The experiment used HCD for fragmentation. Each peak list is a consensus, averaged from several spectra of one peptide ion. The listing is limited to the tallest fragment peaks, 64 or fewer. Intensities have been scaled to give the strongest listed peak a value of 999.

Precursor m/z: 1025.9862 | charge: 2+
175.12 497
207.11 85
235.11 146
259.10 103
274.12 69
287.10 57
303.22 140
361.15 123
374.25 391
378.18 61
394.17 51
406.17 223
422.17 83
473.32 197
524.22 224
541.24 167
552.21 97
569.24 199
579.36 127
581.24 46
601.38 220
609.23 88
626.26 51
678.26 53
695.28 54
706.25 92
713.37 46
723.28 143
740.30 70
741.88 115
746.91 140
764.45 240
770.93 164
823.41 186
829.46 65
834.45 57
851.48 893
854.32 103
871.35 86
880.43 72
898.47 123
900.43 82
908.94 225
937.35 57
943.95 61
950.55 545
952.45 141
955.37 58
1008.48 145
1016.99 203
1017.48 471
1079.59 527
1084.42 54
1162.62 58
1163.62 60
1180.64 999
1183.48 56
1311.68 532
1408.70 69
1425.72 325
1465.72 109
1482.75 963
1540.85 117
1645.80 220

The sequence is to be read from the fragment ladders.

Precursor neutral mass is 2049.958 Da (m/z 1025.9862, charge state 2+).

y-ion series, C-terminus onward, starting at 19.018 (water plus a proton):
y1 175.12: +156.10 = R
y2 303.22: +128.10 = K
y3 374.25: +71.03 = A
y4 473.32: +99.07 = V
y5 601.38: +128.06 = Q
y6 764.45: +163.07 = Y
y7 851.48: +87.03 = S
y8 950.55: +99.07 = V
y9 1079.59: +129.04 = E
y10 1180.64: +101.05 = T
y11 1311.68: +131.04 = M
y12 1425.72: +114.04 = N
y13 1482.75: +57.03 = G
y14 1645.80: +163.05 = Y
How far from the last y ion to MH+? 405.17 = residues not identified by this step

b-ion series, N-terminus onward, starting at 1.007 (a proton):
b2 235.11: +234.10 = tentatively A + Y, or F + S, or H + P, order unknown
b4 406.17: +171.06 = tentatively G + N, order unknown
b5 569.24: +163.07 = Y
b6 626.26: +57.02 = G
b7 740.30: +114.04 = N
b8 871.35: +131.05 = M

Combined: [gap 234.10][gap 171.06]YGNMTEVSYQVAKR. These steps give only the mass of each gap.

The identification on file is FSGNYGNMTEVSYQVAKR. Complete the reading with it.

- FS: calculated 234.100, observed 234.10
- GN: calculated 171.064, observed 171.06
Calculated mass 2049.958 Da; observed 2049.958 Da.

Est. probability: 99%
What each peak is: 175.12 is y1; 303.22 is y2; 374.25 is y3; 473.32 is y4; 601.38 is y5; 764.45 is y6; 851.48 is y7; 950.55 is y8; 1079.59 is y9; 1180.64 is y10; 1311.68 is y11; 1425.72 is y12; 713.37 is y12 2+; 1482.75 is y13; 741.88 is y13 2+; 1645.80 is y14; 823.41 is y14 2+; 880.43 is y15 2+; 908.94 is y16 2+; 952.45 is y17 2+; 235.11 is b2; 406.17 is b4; 569.24 is b5; 626.26 is b6; 740.30 is b7; 871.35 is b8; 834.45 is y7-NH3; 1162.62 is y10-H2O; 1163.62 is y10-NH3; 1408.70 is y12-NH3; 1465.72 is y13-NH3; 900.43 is y16-NH3 2+; 943.95 is y17-NH3 2+; 274.12 is b3-H2O; 552.21 is b5-NH3; 609.23 is b6-NH3; 723.28 is b7-NH3; 854.32 is b8-NH3; 955.37 is b9-NH3; 1084.42 is b10-NH3; 1183.48 is b11-NH3; 207.11 is a2; 378.18 is a4; 541.24 is a5; 1016.99 is parent-H2O 2+; 1017.48 is parent-NH3 2+; 259.10 is internal SGN; 422.17 is internal SGNY